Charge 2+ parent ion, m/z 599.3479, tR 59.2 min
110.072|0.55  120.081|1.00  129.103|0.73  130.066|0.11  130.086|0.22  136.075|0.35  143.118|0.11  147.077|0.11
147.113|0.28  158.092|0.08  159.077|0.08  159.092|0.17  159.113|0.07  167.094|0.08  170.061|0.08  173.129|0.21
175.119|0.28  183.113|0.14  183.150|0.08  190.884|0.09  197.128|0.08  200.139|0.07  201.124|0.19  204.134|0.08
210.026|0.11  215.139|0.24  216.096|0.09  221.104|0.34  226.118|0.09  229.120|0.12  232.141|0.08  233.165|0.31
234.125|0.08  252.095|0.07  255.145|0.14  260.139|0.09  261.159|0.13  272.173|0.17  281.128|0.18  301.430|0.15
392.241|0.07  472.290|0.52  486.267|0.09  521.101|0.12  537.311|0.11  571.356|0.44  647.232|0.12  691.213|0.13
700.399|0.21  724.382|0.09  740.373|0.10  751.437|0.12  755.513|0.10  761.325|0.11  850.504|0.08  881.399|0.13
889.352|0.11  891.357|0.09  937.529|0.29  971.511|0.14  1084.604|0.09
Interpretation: LFSVDFTLKK (0.99)
Chemical formula: C58H92N12O15; Error: +0.6 ppm; Protein: C-type mannose receptor 2 isoform X1 (LOC100537272, A0AC58IBQ2); Protein positions: 1388-1397; Organism: Danio rerio
Matched peaks: 147.113 (y1) | 751.437 (y6) | 850.504 (y7) | 937.529 (y8) | 1084.604 (y9) | 261.159 (b2) | 129.103 (y1-H2O) | 130.086 (y1-NH3) | 233.165 (a2) | 120.081 (Imm-F)

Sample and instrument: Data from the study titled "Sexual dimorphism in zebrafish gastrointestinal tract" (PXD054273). Biological source: Danio rerio. Conditions of this sample: material: gastrointestinal tract. The protease here was trypsin. The peptide ions were fragmented by HCD; the mass spectrometer was Q Exactive HF.